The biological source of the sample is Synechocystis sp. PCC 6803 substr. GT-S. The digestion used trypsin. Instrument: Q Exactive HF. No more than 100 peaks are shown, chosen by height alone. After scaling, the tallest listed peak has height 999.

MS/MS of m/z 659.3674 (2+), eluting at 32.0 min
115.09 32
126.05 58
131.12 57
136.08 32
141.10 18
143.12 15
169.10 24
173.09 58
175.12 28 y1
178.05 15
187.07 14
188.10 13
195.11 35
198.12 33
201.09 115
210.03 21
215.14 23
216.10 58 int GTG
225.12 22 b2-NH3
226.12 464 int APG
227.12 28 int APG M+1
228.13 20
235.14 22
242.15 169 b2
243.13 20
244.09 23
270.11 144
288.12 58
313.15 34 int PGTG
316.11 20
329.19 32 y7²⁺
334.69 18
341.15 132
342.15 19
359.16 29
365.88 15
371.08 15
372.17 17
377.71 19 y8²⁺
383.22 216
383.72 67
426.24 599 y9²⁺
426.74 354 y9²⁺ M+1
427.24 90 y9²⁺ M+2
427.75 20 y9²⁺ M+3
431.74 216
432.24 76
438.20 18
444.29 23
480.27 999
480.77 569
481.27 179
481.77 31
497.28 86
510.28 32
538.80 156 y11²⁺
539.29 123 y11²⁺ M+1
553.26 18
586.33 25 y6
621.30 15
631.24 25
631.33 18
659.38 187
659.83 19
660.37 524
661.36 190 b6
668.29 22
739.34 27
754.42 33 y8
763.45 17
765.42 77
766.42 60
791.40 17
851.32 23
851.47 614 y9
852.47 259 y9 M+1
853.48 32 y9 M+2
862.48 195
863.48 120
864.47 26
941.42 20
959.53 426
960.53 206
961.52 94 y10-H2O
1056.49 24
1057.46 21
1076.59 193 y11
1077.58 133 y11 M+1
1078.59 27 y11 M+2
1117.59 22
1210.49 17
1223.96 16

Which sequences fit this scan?
LQPQPPAPGTGVR
Assignment confidence: very high, 98%

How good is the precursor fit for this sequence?
m/z calculated: 659.3673. Resulting error: +0.1 ppm.

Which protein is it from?
Sll1640 protein (sll1640, P73046), residues 7 to 19.

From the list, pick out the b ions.
b2 and b6.